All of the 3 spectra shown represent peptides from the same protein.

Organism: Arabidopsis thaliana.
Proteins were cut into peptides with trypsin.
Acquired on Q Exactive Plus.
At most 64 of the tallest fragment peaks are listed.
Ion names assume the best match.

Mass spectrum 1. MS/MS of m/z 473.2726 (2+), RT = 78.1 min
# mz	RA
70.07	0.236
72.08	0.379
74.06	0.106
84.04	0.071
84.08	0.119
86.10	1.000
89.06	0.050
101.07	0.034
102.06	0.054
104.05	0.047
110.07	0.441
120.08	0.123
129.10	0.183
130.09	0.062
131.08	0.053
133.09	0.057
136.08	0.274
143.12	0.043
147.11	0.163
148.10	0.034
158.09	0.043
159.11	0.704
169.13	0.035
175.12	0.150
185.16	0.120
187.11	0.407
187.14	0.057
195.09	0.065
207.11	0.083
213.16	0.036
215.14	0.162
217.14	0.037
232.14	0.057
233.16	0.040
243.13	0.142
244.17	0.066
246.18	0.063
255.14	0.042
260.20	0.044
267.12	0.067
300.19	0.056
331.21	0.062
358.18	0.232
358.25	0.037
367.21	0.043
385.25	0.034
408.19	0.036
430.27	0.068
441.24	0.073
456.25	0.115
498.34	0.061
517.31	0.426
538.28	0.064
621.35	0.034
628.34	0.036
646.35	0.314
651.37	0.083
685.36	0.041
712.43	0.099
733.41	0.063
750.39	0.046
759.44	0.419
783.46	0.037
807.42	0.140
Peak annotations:
y1: 175.12
y2: 232.14
y3: 331.21
y4: 430.27
y5: 517.31
y6: 646.35
y7: 759.44
b2: 187.11
b3: 300.19
y1-NH3: 158.09
y6-H2O: 628.34
a2: 159.11
internal VL-CO: 185.16
internal VL: 213.16
internal LE-CO: 215.14
internal LE: 243.13
V immonium: 72.08
E-H2O immonium: 84.04
L/I immonium: 86.10
E immonium: 102.06
Putative IDs:
#1 SVLESVVGR - 99%

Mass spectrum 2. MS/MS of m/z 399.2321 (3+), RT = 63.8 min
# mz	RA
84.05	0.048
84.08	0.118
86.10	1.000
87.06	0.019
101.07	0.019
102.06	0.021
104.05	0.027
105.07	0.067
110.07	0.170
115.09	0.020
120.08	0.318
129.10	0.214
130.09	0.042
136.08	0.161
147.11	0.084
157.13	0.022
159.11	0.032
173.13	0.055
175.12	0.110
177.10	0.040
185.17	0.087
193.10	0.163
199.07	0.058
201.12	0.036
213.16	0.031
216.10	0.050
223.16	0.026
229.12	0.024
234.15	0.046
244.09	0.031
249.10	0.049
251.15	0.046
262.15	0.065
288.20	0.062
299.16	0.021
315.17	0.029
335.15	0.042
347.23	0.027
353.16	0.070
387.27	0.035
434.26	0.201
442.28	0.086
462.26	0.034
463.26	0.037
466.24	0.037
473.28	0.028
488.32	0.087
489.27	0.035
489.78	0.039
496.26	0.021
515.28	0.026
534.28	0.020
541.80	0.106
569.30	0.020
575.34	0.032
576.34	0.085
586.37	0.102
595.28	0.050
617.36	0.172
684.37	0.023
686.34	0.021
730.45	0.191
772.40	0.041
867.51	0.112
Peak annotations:
y1: 175.12
y2: 288.20
y3: 387.27
y4: 488.32
y5: 617.36
y6: 730.45
y7: 867.51
y7++: 434.26
y9++: 541.80
b2: 201.12
b4: 466.24
y8-NH3++: 489.78
a2: 173.13
internal VI-CO: 185.17
internal VI: 213.16
internal SQ: 216.10
internal HL-CO: 223.16
internal HL: 251.15
internal SQH-H2O: 335.15
internal SQH: 353.16
E-H2O immonium: 84.05
L/I immonium: 86.10
Q immonium: 101.07
E immonium: 102.06
H immonium: 110.07
Putative IDs:
#1 LSQHLETVIR - 99%

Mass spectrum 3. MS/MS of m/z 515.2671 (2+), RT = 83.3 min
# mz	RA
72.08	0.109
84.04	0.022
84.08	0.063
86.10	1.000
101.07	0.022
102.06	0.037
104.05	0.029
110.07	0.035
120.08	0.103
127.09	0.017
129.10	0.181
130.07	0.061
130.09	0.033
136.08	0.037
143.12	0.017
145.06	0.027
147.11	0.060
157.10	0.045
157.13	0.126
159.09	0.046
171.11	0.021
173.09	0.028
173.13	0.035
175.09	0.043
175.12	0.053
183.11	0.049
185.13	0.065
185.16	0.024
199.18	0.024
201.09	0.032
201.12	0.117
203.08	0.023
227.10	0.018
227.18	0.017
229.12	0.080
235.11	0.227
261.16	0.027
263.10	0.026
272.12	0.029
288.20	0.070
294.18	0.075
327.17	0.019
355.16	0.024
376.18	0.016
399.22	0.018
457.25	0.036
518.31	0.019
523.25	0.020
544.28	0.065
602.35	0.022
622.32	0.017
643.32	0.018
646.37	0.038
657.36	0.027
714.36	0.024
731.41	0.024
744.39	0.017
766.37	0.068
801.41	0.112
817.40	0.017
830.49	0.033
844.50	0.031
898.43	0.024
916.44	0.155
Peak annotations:
y1: 147.11
y2: 294.18
y3: 457.25
y4: 544.28
y5: 657.36
y6: 744.39
y7: 801.41
y8: 916.44
b2: 229.12
y1-H2O: 129.10
y1-NH3: 130.09
y8-H2O: 898.43
b4-H2O: 355.16
a2: 201.12
internal GS: 145.06
K-NH3 immonium: 84.08
L/I immonium: 86.10
F immonium: 120.08
Y immonium: 136.08
Putative IDs:
#1 IDGSISYFK - 99%

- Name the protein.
  Phragmoplastin DRP1C (DRP1C, Q8LF21).

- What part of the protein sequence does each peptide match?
  SVLESVVGR (50-58), LSQHLETVIR (288-297), IDGSISYFK (412-420).

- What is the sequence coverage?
  Coverage: 28 of 614 residues, 5%.